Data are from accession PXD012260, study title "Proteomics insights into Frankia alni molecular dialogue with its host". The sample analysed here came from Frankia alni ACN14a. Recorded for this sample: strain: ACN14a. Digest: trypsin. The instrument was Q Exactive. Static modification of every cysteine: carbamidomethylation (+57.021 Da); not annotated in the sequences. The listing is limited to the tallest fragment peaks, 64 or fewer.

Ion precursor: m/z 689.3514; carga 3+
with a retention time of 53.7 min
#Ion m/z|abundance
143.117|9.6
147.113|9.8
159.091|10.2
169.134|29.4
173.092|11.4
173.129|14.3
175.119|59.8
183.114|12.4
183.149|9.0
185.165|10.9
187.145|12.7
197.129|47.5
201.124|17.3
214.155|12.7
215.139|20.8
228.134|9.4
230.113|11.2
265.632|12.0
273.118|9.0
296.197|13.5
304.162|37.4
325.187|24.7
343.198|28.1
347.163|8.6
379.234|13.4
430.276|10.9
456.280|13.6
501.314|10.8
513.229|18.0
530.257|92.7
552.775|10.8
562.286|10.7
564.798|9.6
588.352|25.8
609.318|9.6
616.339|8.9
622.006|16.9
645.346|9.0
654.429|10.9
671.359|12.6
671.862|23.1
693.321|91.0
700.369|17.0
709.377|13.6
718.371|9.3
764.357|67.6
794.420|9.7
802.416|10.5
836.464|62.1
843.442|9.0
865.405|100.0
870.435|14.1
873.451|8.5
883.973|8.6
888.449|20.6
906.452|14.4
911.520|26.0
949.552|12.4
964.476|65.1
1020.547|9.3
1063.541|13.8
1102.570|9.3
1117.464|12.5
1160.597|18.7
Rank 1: LTQIFDTSPVVTAYPEER, probability 99%
Theoretical neutral mass: 2065.0368 Da; Error: -2.1 ppm; Bond coverage: 13 of 17; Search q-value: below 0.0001; Source protein: Carboxylic ester hydrolase (FRAAL0556, Q0RT70); Precursor neutral mass: 2065.032 Da; Order not shown by the fragments: L1-T2, F5-D6, T7-S8, P15-E16
Ions assigned:
ion	m/z
internal-TA	173.092
internal-VT-CO	173.129
y1	175.119
internal-VT-H2O	183.114
a2	187.145
b2-H2O	197.129
internal-VT	201.124
b2	215.139
internal-TQ	230.113
y4 2+	265.632
internal-PVV	296.197
y2	304.162
b3-H2O	325.187
b3	343.198
y5 2+	347.163
b4	456.280
y4-NH3	513.229
y4	530.257
y5	693.321
b6-H2O	700.369
b6	718.371
y6	764.357
y7	865.405
b8-H2O	888.449
b8	906.452
y8	964.476
y9	1063.541
b10	1102.570
y10	1160.597